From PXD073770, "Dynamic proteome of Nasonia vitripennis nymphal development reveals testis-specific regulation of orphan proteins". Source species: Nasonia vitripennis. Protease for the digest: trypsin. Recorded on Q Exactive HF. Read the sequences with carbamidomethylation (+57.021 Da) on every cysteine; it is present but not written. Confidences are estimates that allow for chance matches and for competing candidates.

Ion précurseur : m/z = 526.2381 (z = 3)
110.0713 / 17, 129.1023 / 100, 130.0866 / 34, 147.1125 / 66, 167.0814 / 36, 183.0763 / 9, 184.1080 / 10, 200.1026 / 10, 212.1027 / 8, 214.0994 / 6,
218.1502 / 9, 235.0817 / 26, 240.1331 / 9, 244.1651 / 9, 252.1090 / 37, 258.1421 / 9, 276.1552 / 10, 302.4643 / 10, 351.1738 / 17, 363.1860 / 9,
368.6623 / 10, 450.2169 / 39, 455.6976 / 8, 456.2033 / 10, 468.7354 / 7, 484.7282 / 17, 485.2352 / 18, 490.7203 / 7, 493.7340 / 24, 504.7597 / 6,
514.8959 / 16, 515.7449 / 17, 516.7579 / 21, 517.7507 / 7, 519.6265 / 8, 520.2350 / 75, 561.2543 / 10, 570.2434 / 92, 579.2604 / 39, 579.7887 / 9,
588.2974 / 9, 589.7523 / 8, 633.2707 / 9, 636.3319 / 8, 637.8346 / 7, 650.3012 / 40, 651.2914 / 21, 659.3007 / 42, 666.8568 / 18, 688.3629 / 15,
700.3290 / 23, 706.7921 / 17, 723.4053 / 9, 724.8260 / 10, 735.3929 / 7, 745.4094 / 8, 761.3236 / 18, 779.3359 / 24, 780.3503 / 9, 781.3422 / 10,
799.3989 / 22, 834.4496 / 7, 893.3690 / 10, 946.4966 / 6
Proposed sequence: QMGRNPNEAESSEK (prob. 0.99)
Modified residues: none; Chemical formula: C61H101N21O26S; Theoretical neutral mass: 1575.6947 Da; Matched intensity: 59%; Bonds covered: 10 of 13; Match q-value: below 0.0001; Source protein: SGTA homodimerisation domain-containing protein (A0A7M7R4I9); Species: Nasonia vitripennis; Neutral mass: 1575.692 Da
Peak labels:
mz,ion
129.1023,y1-18
130.0866,y1-17
147.1125,y1
184.1080,int. NP-28
212.1027,int. NP
258.1421,y2-18
276.1552,y2
363.1860,y3
450.2169,y4
455.6976,b8-17^2
456.2033,b4-17
490.7203,b9-18^2
520.2350,prec-18^3
561.2543,y5-18
570.2434,b5-17
579.2604,y5
633.2707,y6-17
650.3012,y6
651.2914,b12^2
659.3007,y12^2
706.7921,b13-18^2
724.8260,y13^2
761.3236,y7-18
779.3359,y7
780.3503,b7-18
781.3422,b7-17
893.3690,y8